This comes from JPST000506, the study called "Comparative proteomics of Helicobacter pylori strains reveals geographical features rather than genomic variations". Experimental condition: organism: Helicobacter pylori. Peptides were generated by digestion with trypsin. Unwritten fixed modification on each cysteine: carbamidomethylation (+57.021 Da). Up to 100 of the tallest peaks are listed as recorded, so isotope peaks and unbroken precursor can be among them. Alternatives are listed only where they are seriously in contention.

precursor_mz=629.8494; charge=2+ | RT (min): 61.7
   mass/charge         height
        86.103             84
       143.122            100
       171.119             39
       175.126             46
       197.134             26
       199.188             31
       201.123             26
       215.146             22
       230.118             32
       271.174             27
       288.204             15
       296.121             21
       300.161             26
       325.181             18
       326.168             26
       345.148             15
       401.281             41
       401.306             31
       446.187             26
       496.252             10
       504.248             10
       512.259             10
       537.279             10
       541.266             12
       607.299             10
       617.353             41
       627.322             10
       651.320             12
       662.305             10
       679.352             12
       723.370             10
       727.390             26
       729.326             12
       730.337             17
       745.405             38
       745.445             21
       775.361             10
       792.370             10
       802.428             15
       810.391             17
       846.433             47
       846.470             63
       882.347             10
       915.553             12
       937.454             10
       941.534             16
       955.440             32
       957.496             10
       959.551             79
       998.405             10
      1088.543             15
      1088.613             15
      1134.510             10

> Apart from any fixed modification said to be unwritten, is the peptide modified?
No, there is none to report.

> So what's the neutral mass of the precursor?
1257.684 Da, from (m/z − 1.00728) × 2.

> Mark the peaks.
mz,ion
288.204,y2 +IR
401.281,y3 +L
617.353,y5 +TD
745.405,y6 +Q
846.470,y7 +T
959.551,y8 +L
1088.613,y9 +E
171.119,b2 +GI
300.161,b3 +E
271.174,y2-17
727.390,y6-18
941.534,y8-18
143.122,a2
230.118,int TQ
446.187,int TQTD

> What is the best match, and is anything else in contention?
GIELTQTDLIR
Assignment confidence: 0.99
Next best: none close

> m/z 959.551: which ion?
Identity of m/z 959.551: y8 - the last 8 residues (LTQTDLIR), charge 1+.

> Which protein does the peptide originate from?
DUF262 domain-containing protein (ECC12_06420, A0A438PQP6, Helicobacter pylori), residues 209 to 219 (not unique: other genes encoding it, 14).